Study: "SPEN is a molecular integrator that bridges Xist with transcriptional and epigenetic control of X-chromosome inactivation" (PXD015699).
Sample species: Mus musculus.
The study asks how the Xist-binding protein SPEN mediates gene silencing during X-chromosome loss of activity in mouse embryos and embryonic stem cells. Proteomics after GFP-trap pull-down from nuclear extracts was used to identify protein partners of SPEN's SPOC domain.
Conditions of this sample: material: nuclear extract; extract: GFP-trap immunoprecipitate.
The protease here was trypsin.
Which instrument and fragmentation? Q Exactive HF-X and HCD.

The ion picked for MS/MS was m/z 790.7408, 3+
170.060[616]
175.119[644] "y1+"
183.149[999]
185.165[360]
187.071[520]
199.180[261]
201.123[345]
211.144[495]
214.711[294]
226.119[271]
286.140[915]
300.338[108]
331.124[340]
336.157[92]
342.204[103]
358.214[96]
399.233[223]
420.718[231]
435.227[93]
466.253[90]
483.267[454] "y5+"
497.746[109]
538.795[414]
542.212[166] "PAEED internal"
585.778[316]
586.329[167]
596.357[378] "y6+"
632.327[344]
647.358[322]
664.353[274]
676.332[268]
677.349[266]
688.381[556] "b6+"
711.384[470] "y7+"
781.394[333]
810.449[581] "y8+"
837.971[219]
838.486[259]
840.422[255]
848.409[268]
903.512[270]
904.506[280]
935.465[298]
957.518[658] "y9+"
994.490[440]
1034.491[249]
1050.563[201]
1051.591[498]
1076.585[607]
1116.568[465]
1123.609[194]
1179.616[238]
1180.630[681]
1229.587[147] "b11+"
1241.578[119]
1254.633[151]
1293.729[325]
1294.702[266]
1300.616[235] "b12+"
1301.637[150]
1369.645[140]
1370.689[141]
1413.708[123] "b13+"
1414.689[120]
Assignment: ARSPYLPAEEDALFVDLPGGPR
Estimated probability: 90%
Mods: none
Chemical formula: C107H164N28O33
Theoretical neutral mass: 2369.2016 Da
Mass error: -0.4 ppm
Backbone bonds with an ion: 9 of 21
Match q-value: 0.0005
Taxon: Mus musculus
Precursor neutral mass: 2369.201 Da
Order taken from the database: A1-L6, P7-D11, P18-P21